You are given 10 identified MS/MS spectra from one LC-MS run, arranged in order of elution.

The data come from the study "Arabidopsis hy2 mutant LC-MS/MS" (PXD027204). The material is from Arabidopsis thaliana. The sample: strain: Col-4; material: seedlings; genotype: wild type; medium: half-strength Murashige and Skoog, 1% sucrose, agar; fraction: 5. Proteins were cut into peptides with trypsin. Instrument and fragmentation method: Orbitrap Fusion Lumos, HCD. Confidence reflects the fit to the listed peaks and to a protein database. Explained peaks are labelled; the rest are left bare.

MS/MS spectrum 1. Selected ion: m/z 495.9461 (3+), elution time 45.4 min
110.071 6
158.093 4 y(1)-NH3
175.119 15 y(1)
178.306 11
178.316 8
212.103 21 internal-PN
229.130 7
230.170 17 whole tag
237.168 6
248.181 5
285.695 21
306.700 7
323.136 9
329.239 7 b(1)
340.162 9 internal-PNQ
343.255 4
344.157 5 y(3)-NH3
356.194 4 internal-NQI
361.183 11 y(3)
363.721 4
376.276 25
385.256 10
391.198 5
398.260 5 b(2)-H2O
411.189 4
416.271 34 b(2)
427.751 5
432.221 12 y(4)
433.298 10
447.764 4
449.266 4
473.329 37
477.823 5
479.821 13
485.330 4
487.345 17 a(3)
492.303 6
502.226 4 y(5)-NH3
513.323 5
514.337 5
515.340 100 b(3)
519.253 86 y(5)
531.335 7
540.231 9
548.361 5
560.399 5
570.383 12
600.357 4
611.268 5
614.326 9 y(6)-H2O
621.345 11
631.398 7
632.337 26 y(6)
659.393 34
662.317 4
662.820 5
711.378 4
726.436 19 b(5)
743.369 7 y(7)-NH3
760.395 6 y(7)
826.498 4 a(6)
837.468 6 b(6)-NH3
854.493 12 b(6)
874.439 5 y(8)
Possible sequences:
* [TMT6plex]-VSVPNQISAGER | almost certain

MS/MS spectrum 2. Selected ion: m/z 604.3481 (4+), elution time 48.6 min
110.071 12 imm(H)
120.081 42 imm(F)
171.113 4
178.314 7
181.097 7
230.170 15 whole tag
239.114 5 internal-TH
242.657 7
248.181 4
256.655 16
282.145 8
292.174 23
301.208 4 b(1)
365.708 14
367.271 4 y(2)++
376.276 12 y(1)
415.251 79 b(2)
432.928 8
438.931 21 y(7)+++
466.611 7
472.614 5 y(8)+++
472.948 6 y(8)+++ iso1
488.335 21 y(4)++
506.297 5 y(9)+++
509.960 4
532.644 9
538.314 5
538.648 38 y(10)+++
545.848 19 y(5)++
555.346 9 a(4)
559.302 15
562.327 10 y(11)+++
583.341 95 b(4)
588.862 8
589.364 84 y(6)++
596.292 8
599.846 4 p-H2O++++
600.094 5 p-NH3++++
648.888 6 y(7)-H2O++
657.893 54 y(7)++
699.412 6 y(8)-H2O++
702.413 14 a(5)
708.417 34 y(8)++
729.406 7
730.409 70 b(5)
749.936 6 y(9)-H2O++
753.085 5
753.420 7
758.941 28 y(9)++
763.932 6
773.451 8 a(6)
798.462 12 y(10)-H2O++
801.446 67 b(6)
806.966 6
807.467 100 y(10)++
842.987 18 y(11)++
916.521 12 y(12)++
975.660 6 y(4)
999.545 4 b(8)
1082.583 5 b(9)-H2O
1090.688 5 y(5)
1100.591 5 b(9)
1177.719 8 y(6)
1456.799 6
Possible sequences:
* [TMT6plex]-ANPAFAPTTHSDELK[TMT6plex]K[TMT6plex] | almost certain

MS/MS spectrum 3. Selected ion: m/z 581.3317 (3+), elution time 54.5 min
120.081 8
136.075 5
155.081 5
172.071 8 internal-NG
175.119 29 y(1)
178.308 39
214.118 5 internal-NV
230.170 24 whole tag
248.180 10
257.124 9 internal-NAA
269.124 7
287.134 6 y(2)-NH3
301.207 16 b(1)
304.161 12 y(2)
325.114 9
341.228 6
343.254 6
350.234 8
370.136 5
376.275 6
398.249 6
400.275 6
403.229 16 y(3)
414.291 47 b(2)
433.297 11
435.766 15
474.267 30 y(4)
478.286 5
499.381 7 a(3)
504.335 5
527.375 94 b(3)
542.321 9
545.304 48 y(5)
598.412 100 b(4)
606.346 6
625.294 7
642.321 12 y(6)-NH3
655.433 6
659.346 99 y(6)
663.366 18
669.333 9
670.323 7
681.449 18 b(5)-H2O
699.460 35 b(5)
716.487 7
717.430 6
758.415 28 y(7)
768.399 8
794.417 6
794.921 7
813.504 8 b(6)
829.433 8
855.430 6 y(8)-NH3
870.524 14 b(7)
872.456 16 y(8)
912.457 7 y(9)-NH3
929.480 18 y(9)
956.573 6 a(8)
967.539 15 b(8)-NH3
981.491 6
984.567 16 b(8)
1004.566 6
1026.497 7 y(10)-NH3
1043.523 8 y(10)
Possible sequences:
* [TMT6plex]-ALLATNGNVNAAVER | almost certain

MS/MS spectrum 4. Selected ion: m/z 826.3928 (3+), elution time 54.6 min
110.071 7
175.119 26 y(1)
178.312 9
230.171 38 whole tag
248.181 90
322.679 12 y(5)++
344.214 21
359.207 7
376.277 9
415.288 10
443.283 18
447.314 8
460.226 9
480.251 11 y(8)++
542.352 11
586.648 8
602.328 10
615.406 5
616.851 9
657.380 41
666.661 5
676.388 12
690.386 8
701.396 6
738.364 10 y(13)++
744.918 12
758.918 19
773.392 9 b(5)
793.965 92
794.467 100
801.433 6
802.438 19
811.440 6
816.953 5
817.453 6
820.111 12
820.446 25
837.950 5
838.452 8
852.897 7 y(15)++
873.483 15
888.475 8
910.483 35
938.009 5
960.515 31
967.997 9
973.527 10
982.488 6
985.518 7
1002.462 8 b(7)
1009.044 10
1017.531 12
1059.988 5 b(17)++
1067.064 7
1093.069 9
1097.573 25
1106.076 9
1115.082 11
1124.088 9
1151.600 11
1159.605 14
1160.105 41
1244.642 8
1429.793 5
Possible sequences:
* [TMT6plex]-EGELDNDNLSSDLSDREPSR | highly likely

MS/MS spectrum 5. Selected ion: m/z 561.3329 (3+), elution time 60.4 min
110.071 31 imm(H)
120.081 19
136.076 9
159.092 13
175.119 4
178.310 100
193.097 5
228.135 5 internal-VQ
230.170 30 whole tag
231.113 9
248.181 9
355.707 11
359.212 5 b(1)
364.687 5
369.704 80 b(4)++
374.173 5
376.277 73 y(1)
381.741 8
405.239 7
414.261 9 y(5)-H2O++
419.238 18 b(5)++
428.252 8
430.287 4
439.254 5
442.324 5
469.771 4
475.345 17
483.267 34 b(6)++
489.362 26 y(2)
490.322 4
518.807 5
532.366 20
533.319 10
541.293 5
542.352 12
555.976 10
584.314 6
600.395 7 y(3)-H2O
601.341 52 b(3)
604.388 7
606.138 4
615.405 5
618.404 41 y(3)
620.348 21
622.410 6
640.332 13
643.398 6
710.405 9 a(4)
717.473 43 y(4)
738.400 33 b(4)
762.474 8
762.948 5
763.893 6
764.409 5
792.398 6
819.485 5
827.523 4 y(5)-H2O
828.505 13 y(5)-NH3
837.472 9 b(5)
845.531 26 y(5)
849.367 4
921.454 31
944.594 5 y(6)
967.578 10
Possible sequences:
* [TMT6plex]-ELEHVQVELK[TMT6plex] | almost certain

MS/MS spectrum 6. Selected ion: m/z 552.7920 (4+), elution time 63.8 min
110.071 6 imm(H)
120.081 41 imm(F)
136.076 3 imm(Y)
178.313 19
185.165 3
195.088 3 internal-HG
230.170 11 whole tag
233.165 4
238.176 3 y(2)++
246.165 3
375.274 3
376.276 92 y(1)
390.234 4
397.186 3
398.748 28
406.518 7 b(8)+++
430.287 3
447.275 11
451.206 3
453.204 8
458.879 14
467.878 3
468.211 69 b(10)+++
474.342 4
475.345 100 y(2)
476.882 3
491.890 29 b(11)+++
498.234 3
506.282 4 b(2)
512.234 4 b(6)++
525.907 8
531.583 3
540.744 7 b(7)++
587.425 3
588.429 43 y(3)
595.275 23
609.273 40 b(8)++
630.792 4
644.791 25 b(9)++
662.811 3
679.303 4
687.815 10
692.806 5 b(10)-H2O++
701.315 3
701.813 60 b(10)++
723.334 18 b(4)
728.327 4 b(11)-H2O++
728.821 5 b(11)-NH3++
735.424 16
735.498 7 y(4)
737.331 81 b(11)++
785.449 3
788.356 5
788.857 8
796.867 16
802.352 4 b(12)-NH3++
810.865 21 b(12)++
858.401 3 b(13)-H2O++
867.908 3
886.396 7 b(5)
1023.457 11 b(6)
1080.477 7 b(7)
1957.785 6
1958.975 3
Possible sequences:
* [TMT6plex]-FEGC[Carbamidomethyl]YHGHANAFLVK[TMT6plex] | almost certain

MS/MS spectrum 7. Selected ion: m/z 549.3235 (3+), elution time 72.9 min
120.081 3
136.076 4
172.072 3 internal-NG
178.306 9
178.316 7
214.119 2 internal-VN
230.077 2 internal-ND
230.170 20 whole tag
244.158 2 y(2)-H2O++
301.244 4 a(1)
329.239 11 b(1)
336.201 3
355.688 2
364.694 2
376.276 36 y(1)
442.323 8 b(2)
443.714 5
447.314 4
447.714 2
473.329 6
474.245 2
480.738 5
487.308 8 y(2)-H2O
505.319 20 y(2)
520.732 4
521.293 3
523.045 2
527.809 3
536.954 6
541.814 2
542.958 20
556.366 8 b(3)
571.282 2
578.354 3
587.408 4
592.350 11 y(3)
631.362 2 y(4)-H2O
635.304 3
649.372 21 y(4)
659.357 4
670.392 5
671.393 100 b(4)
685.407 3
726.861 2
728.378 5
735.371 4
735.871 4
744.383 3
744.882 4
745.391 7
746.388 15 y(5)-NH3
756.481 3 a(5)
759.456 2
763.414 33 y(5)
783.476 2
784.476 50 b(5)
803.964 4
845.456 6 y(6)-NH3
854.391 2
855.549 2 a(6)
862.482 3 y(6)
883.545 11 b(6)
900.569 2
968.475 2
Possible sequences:
* [TMT6plex]-VINDLVNGSEK[TMT6plex] | almost certain

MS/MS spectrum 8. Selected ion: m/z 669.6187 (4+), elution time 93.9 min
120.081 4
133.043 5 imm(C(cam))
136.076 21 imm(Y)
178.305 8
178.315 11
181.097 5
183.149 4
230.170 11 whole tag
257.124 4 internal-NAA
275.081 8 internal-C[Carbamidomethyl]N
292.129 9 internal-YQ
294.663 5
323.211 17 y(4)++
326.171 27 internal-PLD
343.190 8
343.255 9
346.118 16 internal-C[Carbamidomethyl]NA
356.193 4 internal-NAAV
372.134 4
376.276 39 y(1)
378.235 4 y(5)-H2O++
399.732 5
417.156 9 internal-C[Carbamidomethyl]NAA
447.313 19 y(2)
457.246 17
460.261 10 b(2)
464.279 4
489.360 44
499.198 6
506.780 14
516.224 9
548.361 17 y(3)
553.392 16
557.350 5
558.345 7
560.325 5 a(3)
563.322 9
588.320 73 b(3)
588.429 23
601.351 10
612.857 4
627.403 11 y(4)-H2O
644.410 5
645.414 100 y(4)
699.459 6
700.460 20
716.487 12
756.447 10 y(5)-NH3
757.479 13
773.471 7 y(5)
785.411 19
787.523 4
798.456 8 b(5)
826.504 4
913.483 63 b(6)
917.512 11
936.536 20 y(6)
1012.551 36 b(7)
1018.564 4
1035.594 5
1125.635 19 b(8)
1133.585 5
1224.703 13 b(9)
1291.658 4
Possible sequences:
* [TMT6plex]-TEQPLDVLVC[Carbamidomethyl]NAAVYQPTAK[TMT6plex] | almost certain

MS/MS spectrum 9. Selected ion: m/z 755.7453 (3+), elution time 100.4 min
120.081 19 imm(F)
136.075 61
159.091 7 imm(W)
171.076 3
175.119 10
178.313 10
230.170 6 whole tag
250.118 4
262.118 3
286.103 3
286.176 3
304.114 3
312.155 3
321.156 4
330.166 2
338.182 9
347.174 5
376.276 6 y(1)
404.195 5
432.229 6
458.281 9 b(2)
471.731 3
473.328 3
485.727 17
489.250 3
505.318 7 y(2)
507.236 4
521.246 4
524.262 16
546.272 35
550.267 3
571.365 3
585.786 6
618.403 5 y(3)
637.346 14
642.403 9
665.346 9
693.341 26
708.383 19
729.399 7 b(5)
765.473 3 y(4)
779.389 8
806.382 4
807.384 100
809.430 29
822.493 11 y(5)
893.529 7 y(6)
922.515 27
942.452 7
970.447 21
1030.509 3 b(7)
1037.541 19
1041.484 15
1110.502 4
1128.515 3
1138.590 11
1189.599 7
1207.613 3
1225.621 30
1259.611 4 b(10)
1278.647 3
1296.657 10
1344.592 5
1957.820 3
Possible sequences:
* [TMT6plex]-EVPSSWDSAALAGFIEK[TMT6plex] | highly likely
Probable co-eluting peptide: [TMT6plex]-SDGGFNYASTDLTALWYR, 3+, precursor 756.04. Ions: y(1) 175.119, y(2) 338.182, b(2) 432.229, b(3) 489.250, y(3) 524.262, b(4) 546.272, y(4) 637.346, b(5) 693.341, y(5) 708.383, b(6) 807.384, y(6) 809.430, y(7) 922.515, b(7) 970.447, y(8) 1037.541, b(8) 1041.484, b(9) 1128.515, y(9) 1138.590, y(10) 1225.621, y(11) 1296.657, b(11) 1344.592

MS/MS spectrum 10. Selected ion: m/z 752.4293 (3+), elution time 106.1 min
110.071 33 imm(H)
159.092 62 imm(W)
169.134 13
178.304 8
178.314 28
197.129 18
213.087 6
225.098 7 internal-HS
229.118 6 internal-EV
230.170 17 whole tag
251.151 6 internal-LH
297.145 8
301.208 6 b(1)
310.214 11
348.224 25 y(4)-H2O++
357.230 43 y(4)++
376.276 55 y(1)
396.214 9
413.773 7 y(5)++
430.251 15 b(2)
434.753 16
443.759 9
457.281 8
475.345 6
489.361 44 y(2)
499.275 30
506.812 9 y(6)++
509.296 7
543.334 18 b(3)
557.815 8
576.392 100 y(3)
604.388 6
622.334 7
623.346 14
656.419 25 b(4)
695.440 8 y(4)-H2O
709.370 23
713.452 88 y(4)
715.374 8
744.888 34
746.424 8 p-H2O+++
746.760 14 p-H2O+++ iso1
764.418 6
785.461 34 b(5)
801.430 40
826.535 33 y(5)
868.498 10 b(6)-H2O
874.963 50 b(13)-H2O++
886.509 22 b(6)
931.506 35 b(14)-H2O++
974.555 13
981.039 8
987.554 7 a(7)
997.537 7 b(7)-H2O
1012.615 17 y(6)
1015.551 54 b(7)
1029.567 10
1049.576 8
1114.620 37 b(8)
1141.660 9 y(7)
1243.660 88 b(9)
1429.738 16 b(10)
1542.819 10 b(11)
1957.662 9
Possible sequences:
* [TMT6plex]-AEILETEVEWLHSIK[TMT6plex] | almost certain